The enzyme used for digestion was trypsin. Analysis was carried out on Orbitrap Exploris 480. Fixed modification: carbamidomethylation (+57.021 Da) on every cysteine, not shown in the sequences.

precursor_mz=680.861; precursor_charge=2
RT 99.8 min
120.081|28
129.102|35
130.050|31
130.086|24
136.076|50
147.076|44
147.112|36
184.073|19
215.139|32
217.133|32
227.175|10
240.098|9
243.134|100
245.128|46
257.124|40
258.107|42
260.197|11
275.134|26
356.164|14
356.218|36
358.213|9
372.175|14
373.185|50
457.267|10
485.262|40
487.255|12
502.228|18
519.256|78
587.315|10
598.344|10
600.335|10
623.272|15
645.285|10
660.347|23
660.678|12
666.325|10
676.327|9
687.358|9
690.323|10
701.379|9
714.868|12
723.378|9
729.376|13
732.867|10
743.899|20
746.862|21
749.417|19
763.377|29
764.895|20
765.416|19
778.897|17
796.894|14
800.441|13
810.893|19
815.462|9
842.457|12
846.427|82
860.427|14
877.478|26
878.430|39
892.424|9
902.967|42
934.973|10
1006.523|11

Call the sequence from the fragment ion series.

Precursor m/z = 680.861, charge = 2+, neutral mass = 1359.707 Da.

From a start of water plus a proton (19.018), the y ions read from the C-terminal end:
y1 147.076: +128.058 = Q
y2 275.134: +128.058 = Q
y4 519.256: +244.122 = a gap that may be F + P, or L/I + M (this step gives no order)
y5 666.325: +147.069 = F
y6 763.377: +97.052 = P
From the last y ion to the whole peptide (MH+): 597.34 = a stretch of undetermined residues

From the N-terminus, the b series, with one proton (1.007) as its origin:
b2 243.134: +242.127 = a gap that may be E + L/I, or K + N (this step gives no order)
b3 356.218: +113.084 = L/I
b4 485.262: +129.044 = E
b5 598.344: +113.082 = L/I
b7 842.457: +244.113 = a gap that may be F + P, or L/I + M (this step gives no order)

The steps fix [242.127 Da]LELPF[244.122 Da]QQ, where a mass stands for residues that they leave open. Mass does not tell L from I, so L stands for either.

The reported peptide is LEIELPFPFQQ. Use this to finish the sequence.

242.127: LE, 242.127 by calculation
244.122: PF, 244.121 by calculation
Peptide mass: 1359.707 Da (calculated).

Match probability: 0.99
Assignments:
imm. F	120.081
y1-NH3	130.050
y1	147.076
a2	215.139
b2	243.134
y2-H2O	257.124
y2-NH3	258.107
y2	275.134
b3	356.218
internal LPF	358.213
internal EIE	372.175
internal PFQ	373.185
a4	457.267
b4	485.262
internal ELPF	487.255
y4-NH3	502.228
y4	519.256
b5	598.344
y5	666.325
y6	763.377
b7	842.457